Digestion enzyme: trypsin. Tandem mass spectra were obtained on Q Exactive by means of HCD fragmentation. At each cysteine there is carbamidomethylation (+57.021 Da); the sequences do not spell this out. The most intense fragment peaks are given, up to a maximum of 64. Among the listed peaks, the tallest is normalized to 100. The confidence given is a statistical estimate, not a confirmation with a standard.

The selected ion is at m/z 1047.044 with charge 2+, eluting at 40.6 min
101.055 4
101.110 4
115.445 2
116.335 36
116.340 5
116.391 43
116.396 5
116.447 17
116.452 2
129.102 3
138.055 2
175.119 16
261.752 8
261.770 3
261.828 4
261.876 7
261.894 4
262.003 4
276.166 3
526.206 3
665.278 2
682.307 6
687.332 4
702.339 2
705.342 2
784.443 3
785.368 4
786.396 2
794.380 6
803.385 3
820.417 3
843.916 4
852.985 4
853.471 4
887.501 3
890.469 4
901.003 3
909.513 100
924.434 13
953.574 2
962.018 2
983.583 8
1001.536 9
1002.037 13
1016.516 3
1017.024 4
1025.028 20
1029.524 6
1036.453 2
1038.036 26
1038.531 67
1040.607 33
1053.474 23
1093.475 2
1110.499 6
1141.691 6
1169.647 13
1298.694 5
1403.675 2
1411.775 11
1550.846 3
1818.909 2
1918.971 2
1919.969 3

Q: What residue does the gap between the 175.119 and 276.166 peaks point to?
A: Observed difference: 101.047. Matching residue: threonine (T). Residue mass: 101.048.

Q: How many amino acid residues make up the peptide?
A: Length: 18 residues.

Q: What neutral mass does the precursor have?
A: The m/z less the proton mass (1.00728), all multiplied by 2, is 2092.073 Da.

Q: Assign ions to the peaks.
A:
ion	m/z
y1	175.12
y2	276.17
b4	526.21
b5-NH3	665.28
b5	682.31
b12(2+)	702.34
y14(2+)	784.44
b14-H2O(2+)	794.38
b14(2+)	803.39
b15-H2O(2+)	843.92
y16-NH3(2+)	901.00
y16(2+)	909.51
b7	924.43
y9	983.58
b8-NH3	1036.45
prec-H2O(2+)	1038.04
prec-NH3(2+)	1038.53
y10	1040.61
b8	1053.47
b9-NH3	1093.48
b9	1110.50
y11	1169.65
y12	1298.69
b12	1403.68
y13	1411.78
y14-NH3	1550.85
b17	1918.97
b17+i	1919.97

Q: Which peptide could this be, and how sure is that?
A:
- CDLHRLEEGPPVTTVLTR (99%)

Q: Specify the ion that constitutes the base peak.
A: Assignment for m/z 909.513: y16(2+), i.e. the last 16 residues (LHRLEEGPPVTTVLTR), charge 2+.